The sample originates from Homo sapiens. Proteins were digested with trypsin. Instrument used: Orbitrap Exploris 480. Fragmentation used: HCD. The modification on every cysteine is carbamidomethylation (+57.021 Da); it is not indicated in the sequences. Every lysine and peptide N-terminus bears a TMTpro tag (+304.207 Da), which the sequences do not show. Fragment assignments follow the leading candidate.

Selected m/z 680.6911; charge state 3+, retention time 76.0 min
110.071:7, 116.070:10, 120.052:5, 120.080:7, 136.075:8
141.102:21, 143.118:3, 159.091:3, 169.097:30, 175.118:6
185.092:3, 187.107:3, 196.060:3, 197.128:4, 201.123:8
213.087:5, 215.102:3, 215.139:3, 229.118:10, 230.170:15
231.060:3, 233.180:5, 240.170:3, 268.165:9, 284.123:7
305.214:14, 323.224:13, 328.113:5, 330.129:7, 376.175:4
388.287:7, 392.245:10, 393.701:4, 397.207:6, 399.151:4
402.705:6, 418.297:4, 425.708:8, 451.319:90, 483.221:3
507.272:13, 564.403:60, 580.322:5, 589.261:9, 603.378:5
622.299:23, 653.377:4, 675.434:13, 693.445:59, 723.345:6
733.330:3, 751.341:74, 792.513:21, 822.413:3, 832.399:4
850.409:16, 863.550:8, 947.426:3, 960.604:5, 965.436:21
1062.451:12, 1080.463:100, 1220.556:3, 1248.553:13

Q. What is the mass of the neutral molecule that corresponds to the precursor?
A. 2039.051 Da, where the mass equals 3 times (m/z − 1.00728).

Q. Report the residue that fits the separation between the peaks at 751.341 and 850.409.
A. gap=99.068; residue=valine (V); residue mass=99.068

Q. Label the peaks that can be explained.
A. 451.32 (y(1)); 564.40 (y(2)); 693.45 (y(3)); 792.51 (y(4)); 863.55 (y(5)); 960.60 (y(6)); 392.25 (b(1)); 507.27 (b(2)); 622.30 (b(3)); 751.34 (b(4)); 850.41 (b(5)); 965.44 (b(6)); 1080.46 (b(7)); 1248.55 (b(9)); 675.43 (y(3)-H2O); 733.33 (b(4)-H2O); 832.40 (b(5)-H2O); 947.43 (b(6)-H2O); 1062.45 (b(7)-H2O); 723.35 (a(4)); 822.41 (a(5)); 1220.56 (a(9)); 141.10 (int(PA-CO)); 169.10 (int(PA)); 185.09 (int(DP-CO)); 187.11 (int(VD-CO)); 201.12 (int(EV-CO)); 213.09 (int(DP)); 215.10 (int(VD)); 229.12 (int(EV)); 231.06 (int(DD)); 268.17 (int(PAV)); 284.12 (int(DPA)); 328.11 (int(DDP)); 330.13 (int(VDD)); 397.21 (int(PAVE)); 399.15 (int(DDPA)); 305.21 (tag ion)

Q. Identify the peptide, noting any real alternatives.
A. SDDEVDDPAVELK
Probability correct: 99%